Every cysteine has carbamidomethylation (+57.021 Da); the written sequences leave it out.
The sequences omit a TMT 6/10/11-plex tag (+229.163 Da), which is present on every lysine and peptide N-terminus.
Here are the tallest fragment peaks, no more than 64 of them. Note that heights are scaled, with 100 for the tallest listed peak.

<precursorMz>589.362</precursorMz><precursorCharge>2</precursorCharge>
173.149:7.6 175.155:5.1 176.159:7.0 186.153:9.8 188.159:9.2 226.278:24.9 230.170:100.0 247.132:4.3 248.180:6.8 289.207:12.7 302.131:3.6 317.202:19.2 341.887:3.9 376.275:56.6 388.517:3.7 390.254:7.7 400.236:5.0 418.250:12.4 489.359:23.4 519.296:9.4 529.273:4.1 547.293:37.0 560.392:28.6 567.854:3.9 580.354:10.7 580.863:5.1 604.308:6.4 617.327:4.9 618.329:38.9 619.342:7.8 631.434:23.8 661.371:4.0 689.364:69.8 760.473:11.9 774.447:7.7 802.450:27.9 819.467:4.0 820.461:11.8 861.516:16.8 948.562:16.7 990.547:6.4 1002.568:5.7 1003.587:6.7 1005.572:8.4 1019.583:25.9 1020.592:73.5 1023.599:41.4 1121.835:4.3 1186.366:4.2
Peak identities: [(230.170, "tag ion"), (289.207, "a1"), (317.202, "b1"), (376.275, "y1"), (390.254, "a2"), (400.236, "b2-H2O"), (418.250, "b2"), (489.359, "y2"), (519.296, "a3"), (547.293, "b3"), (560.392, "y3"), (580.354, "parent-H2O 2+"), (618.329, "b4"), (631.434, "y4"), (661.371, "a5"), (689.364, "b5"), (760.473, "y5"), (802.450, "b6"), (861.516, "y6")]
Rank 1: STEAAIK
Match confidence: weak, 50%
Runners-up: STEAALK, weak, 50%
Neutral mass: 1176.709 Da

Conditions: This one is from Homo sapiens. The sample: strain: SaOS-2; material: osteosarcoma cells; tmt mix: MST4 overexpression and empty vector control, three replicates each. Peptides were produced with trypsin as the protease. For these measurements the instrument was Orbitrap Fusion and fragmentation was done by HCD.